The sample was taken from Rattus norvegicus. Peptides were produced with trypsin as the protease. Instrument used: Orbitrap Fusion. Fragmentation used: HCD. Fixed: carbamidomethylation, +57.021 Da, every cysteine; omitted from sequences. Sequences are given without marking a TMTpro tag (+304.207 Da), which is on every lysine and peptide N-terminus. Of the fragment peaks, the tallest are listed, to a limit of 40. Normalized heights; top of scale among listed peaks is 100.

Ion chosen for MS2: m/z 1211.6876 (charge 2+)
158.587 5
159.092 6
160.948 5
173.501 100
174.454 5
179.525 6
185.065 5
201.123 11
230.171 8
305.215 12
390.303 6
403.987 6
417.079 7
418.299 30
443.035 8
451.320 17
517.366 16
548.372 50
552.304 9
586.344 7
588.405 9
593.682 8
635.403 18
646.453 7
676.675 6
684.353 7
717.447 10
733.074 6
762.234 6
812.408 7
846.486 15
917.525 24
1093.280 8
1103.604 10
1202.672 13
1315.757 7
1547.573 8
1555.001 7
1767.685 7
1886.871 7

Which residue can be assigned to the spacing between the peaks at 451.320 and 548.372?
The match is proline (P): gap 97.052, residue mass 97.053.

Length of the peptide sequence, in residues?
16 residues.

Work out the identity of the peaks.
- 159.092: imm(W)
- 201.123: int. LS
- 305.215: intact tag
- 390.303: a(1)
- 418.299: b(1)
- 451.320: y(1)
- 517.366: b(2)
- 548.372: y(2)
- 588.405: b(3)
- 635.403: y(3)
- 717.447: b(4)
- 846.486: b(5)
- 917.525: b(6)
- 1103.604: b(7)
- 1202.672: b(8)
- 1315.757: b(9)

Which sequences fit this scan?
LVAEEAWVLTEELSPK
Reliability: 0.99
Alternative assignments: none found

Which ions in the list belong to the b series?
b1, b2, b3, b4, b5, b6, b7, b8 and b9.